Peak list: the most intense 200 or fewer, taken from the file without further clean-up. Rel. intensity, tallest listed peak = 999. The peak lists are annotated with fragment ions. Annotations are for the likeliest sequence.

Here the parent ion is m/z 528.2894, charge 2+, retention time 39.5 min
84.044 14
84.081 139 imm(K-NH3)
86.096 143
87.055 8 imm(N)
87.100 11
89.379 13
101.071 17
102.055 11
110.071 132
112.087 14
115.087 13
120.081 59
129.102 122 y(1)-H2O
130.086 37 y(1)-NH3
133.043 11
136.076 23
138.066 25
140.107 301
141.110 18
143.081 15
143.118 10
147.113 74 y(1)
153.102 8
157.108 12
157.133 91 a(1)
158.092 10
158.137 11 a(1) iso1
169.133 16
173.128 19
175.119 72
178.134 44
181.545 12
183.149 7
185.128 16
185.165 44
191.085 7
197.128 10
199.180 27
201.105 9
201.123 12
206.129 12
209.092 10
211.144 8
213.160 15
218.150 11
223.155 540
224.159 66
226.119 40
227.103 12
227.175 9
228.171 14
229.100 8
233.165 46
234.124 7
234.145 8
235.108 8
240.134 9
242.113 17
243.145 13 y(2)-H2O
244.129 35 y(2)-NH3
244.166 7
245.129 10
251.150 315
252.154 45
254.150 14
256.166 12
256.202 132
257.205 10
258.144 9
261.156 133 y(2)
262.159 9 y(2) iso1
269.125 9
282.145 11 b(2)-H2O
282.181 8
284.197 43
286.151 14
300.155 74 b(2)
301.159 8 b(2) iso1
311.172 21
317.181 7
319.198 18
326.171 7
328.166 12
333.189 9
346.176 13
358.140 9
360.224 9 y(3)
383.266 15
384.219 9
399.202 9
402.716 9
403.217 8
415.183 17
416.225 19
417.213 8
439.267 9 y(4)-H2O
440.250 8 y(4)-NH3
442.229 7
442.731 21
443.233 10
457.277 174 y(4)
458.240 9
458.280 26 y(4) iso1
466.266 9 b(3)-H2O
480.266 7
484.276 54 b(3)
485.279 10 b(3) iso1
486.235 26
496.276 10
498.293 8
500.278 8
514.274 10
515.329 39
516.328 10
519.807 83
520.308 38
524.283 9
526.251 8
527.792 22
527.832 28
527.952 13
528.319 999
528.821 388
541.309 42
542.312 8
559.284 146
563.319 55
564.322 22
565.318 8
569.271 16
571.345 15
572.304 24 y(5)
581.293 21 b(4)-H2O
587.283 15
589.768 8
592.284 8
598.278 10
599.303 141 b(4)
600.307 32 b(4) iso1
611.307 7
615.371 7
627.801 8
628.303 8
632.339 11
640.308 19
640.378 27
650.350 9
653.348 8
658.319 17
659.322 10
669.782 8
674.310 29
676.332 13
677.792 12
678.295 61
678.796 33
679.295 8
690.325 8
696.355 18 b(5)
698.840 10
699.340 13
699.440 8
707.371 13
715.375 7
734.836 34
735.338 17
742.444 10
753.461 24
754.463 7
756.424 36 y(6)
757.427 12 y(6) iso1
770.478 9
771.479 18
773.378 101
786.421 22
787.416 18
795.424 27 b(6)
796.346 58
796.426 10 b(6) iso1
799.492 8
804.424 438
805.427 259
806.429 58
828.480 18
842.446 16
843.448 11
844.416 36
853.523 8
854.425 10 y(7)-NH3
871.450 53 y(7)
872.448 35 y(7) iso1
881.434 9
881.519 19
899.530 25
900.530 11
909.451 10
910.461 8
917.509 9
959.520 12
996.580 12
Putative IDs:
#1 K(prop)DK(prop)DPVNK | 0.55
#2 (prop)-KDK(prop)DPVNK | 0.35
The doubt is over which residue is modified.
Taxon: Homo sapiens; Precursor neutral mass: 1054.564 Da

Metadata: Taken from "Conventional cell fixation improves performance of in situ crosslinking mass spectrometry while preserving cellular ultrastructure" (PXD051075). Organisms in this study: Escherichia coli and Homo sapiens. Recorded for this sample: strain: A549; material: cells; treatment: 4% formaldehyde fixation; dose: 1 mM labeling reagent; time: 30 min labeling; medium: Ham's F-12K with 10% FBS. Protein cleavage by trypsin. Which instrument and fragmentation? Orbitrap Eclipse and HCD.